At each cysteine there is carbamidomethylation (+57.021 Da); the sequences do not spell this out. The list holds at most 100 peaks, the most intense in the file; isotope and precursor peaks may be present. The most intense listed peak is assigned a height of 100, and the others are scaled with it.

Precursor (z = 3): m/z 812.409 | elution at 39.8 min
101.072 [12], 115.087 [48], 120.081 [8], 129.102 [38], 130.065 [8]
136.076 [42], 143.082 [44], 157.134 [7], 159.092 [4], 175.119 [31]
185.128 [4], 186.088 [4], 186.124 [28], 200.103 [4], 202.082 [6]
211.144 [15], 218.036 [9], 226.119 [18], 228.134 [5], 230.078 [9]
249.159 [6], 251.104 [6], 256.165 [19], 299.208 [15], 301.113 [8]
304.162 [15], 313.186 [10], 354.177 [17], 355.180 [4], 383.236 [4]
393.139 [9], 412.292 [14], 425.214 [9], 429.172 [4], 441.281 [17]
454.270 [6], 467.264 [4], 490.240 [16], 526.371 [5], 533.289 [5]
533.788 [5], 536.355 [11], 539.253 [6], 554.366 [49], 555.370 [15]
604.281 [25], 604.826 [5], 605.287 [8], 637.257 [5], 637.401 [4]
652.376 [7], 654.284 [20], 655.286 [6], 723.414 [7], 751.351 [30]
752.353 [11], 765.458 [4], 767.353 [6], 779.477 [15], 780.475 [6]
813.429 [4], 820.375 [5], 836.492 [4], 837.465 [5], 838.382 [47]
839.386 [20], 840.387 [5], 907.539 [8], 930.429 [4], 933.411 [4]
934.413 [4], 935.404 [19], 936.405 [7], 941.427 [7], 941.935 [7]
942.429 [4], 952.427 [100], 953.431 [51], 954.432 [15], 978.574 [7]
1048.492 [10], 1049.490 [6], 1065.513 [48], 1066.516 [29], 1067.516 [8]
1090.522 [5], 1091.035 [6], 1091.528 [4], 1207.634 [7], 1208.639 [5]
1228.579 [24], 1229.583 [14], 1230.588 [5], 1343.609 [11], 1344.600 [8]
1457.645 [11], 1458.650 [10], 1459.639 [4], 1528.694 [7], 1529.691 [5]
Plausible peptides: {"AALGKLPQQANDYLNSFNWER": "99%"}
Intensity explained: 87%
Observed mass: 2434.205 Da
Peak annotations: y1 175.12, y2 304.16, y3 490.24, y4 604.28, y5 751.35, y6 838.38, y7 952.43, y8 1065.51, y9 1228.58, y10 1343.61, y11 1457.65, y12 1528.69, y15^2 941.43, y18^2 1090.52, b2 143.08, b3 256.17, b4 313.19, b5 441.28, b6 554.37, b8 779.48, b9 907.54, b9^2 454.27, b10 978.57, b12 1207.63, y6-18 820.38, y7-18 934.41, y7-17 935.40, y8-17 1048.49, b6-18 536.36, a2 115.09, a6 526.37, internal AL-28 157.13, internal AL 185.13, internal AN 186.09, internal GK 186.12, internal QA 200.10, internal NS 202.08, internal LP 211.14, internal PQ 226.12, internal LN 228.13, internal ND 230.08, internal LGK 299.21, internal AND 301.11, internal PQQ 354.18, internal NDY 393.14, internal LGKL 412.29, internal PQQA 425.21, internal QAND 429.17, internal LPQQ 467.26, internal PQQAND 654.28, Q immonium 101.07, F immonium 120.08, Y immonium 136.08, W immonium 159.09, internal PQQ+i 355.18, b6+i 555.37, y4+i 605.29, internal PQQAND+i 655.29, y5+i 752.35, b8+i 780.48, y6+i 839.39, y6+2i 840.39, y7-17+i 936.41, y15^2+i 941.94, y15^2+2i 942.43, y7+i 953.43, y7+2i 954.43, y8-17+i 1049.49, y8+i 1066.52, y8+2i 1067.52, b12+i 1208.64, y9+i 1229.58, y9+2i 1230.59, y11+i 1458.65, y12+i 1529.69

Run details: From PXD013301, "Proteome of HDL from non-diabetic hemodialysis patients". Organism(s): Homo sapiens. Experimental condition: material: HDL from plasma; clinical group: hemodialysis, non-diabetic. enzyme=trypsin. The instrument was Q Exactive.